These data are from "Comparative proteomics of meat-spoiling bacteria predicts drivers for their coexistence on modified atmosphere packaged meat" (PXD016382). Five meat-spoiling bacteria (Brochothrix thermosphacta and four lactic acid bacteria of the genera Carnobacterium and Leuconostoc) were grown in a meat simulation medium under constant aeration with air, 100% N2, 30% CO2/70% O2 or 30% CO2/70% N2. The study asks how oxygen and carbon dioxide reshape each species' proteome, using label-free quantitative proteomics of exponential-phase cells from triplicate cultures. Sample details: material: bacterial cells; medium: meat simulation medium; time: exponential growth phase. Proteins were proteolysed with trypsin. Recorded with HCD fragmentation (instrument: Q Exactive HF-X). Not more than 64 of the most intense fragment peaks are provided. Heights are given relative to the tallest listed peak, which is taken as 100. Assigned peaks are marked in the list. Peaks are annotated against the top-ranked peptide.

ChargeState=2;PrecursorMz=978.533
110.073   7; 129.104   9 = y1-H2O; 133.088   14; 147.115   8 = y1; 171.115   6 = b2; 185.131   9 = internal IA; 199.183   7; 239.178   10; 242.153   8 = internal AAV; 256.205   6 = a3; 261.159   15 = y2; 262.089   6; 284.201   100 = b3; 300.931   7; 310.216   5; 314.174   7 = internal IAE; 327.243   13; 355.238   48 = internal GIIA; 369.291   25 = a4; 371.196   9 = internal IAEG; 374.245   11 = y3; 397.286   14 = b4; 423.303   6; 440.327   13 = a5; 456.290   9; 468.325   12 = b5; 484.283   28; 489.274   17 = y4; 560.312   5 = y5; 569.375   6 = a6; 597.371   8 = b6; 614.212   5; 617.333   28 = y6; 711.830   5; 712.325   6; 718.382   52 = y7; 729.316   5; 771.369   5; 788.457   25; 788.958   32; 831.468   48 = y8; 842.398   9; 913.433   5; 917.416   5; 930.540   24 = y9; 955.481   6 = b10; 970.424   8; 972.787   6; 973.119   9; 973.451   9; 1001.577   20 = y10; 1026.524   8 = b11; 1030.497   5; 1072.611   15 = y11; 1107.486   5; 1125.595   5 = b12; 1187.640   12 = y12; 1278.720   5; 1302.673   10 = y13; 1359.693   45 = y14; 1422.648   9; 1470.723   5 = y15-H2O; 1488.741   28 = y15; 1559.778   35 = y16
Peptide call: LGIIAEGDDAAVITGADLNK (near certain, 99%)
Formula: C84H142N22O31
Monoisotopic mass: 1955.0211 Da
Share of listed intensity explained: 72%
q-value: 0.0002
Protein match: P-type Ca(2+) transporter (RAK27_10050, A0AAW9K9P9)
Protein's organism: Carnobacterium maltaromaticum
Neutral mass: 1955.051 Da
Stretches of unproven order: L1-G2